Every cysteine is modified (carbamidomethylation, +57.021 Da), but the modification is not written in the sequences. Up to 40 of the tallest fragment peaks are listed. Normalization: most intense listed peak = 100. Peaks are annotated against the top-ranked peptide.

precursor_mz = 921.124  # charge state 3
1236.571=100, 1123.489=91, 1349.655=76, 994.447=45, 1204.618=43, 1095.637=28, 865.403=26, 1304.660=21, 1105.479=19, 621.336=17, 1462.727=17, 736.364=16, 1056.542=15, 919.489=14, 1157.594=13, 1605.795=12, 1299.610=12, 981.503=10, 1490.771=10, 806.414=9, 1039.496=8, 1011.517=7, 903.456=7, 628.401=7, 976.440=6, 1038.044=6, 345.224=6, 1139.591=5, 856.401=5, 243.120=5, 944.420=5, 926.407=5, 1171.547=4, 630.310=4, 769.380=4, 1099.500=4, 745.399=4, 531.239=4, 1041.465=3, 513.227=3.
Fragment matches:
345.22,y3
513.23,b5-H2O
531.24,b5
621.34,y5
630.31,b6
736.36,y6
865.40,y7
926.41,b9-H2O
944.42,b9
976.44,y8-H2O
994.45,y8
1039.50,b10-H2O
1105.48,y9-H2O
1123.49,y9
1171.55,b11
1236.57,y10
1299.61,b12
1349.66,y11
1462.73,y12
Likeliest peptide: SNSLEVNEALNQLLIEEEDFEGLR
How sure: 0.99
Formula: C118H189N31O45
Calculated mass: 2760.3454 Da
Explained intensity: 67%
Backbone bonds with an ion: 13 of 23
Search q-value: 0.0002
Neutral mass: 2760.350 Da

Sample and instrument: organism=Polytomella sp. SAG 198.80. Sample conditions: strain: SAG 198.80; material: cells; medium: HBP medium with butyrate (1 gC/L); time: exponential growth phase. Digestion was done with trypsin. Note that the instrument was Q Exactive HF.